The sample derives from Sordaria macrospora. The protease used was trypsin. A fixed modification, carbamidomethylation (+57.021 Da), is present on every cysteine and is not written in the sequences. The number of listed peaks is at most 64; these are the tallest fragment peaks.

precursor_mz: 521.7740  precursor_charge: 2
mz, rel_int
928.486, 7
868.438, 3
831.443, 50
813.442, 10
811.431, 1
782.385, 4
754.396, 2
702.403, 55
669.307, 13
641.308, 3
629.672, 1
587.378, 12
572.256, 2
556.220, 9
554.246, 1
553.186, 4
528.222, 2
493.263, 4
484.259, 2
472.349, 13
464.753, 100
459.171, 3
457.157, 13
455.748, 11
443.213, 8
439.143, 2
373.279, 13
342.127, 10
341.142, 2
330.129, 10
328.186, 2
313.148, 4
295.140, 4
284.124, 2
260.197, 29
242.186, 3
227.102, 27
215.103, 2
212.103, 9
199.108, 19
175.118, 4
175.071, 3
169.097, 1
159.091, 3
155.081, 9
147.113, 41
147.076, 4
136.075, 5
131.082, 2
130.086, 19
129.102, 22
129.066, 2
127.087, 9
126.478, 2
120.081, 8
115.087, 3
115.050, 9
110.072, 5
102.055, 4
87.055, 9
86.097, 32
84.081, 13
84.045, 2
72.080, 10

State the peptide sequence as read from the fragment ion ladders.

The precursor at m/z 521.7740 with charge 2+ has a neutral mass of 1041.533 Da.

We read the y series from the C-terminus, starting from water plus a proton (19.018):
y1 147.113: +128.095 = K
y2 260.197: +113.084 = L/I
y3 373.279: +113.082 = L/I
y4 472.349: +99.070 = V
y5 587.378: +115.029 = D
y6 702.403: +115.025 = D
y7 831.443: +129.040 = E
y8 928.486: +97.043 = P
From the last y ion to the intact peptide (MH+): 114.05 = maybe N, or G + G

Reading the b ions from the N-terminus, with a proton (1.007) as the start:
b? 115.050: +114.043 = maybe N, or G + G
b? 212.103: +97.053 = P
b? 341.142: +129.039 = E

Together the steps give [gap 114.043]PEDDVLLK, with each open stretch written as its mass. Mass does not tell L from I, so L stands for either.

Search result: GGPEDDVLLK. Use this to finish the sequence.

114.043 Da is GG, whose residues add up to 114.043.
Total: 1041.534 Da calculated, 1041.533 Da from the precursor.

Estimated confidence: 99%
Identified fragments:
mz,ion
72.08,imm V
84.05,imm E-H2O
84.08,imm K-NH3
86.10,imm L/I
87.06,a2
102.06,imm E
115.05,b2
127.09,int. GP-CO
129.10,y1-H2O
130.09,y1-NH3
147.11,y1
155.08,int. GP
199.11,int. PE-CO
212.10,b3
215.10,int. DV
227.10,int. PE
242.19,y2-H2O
260.20,y2
284.12,int. GPE
313.15,a4
328.19,int. DVL
330.13,int. DDV
341.14,b4
342.13,int. PED
373.28,y3
443.21,int. DDVL
455.75,y8-H2O 2+
457.16,int. PEDD
459.17,int. EDDV
464.75,y8 2+
472.35,y4
484.26,y9-H2O 2+
493.26,y9 2+
553.19,b6-H2O
556.22,int. PEDDV
587.38,y5
669.31,int. PEDDVL
702.40,y6
813.44,y7-H2O
831.44,y7
928.49,y8